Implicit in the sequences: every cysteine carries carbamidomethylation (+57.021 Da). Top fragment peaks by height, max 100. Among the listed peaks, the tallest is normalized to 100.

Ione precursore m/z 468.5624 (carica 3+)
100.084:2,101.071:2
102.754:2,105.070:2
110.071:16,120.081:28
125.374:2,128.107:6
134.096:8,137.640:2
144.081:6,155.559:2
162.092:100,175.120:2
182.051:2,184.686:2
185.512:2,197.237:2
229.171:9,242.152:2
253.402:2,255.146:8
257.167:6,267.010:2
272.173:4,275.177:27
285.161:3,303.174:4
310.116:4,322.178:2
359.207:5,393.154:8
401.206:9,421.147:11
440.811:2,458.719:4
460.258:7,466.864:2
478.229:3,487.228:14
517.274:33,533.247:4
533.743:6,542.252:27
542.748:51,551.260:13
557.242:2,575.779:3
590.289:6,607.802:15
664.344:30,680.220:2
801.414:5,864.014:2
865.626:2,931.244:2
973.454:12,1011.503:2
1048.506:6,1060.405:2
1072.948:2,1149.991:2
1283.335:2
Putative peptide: (ac)-FLQGDHFGTSPR, probability 99%
Modified residues: acetylation on the N-terminus
Chemical formula: C63H90N18O19
Error: +1.7 ppm
Matched intensity: 76%
Backbone bonds with an ion: 11 of 11
Species: Homo sapiens
Precursor neutral mass: 1402.665 Da
Stretches of unproven order: none
Fragment ions:
a_1 162.09
y_10-NH3²⁺ 542.75
y_5 517.27
y_6 664.34
imm. F 120.08
y_10-H2O²⁺ 542.25
a_2 275.18
imm. H 110.07
y_11²⁺ 607.80
y_9²⁺ 487.23
y_10²⁺ 551.26
y_9 973.45
y_7²⁺ 401.21
y_2-NH3 255.15
y_4 460.26
y_7 801.41
y_3 359.21
y_8²⁺ 458.72
b_2 303.17
int. GDH 310.12
y_2 272.17
b_2-H2O 285.16
y_9-H2O²⁺ 478.23
y_1 175.12
int. LQ 242.15
imm. Q 101.07

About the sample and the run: In terms of species, the sample is from Homo sapiens. Digestion enzyme: trypsin. Ions fragmented via HCD.